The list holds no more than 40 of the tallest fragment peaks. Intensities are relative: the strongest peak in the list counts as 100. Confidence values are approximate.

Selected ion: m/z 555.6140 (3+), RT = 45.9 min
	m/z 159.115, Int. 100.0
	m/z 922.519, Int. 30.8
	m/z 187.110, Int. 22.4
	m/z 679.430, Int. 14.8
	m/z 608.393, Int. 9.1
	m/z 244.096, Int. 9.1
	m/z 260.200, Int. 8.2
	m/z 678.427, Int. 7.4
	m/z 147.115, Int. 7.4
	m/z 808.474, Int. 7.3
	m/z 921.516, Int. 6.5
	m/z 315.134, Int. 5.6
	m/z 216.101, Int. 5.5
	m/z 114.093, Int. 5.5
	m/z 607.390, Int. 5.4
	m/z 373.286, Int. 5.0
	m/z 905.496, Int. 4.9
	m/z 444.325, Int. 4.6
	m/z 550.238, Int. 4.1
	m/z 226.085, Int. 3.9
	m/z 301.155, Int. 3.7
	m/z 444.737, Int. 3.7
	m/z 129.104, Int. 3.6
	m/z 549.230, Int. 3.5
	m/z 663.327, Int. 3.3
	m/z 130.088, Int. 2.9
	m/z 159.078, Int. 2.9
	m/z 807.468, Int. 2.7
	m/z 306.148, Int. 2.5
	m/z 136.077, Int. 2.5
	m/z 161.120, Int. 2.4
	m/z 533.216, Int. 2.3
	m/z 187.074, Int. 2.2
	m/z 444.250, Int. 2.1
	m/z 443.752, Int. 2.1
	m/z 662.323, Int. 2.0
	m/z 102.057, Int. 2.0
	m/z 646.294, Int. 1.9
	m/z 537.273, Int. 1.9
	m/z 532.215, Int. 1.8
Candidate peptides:
#1 SGEIAAYHFAGVPMSK - tentative, 60%
Peak assignments: {"102.057": "immonium E", "129.104": "y1-H2O", "130.088": "y1-NH3", "136.077": "immonium Y", "147.115": "y1", "301.155": "y6-NH3(2+)"}

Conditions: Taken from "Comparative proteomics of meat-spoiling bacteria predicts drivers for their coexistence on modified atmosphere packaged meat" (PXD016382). The sample: material: bacterial cells; medium: meat simulation medium; time: exponential growth phase. The enzyme used for digestion was trypsin. Mass spectrometer Q Exactive HF-X, fragmentation HCD.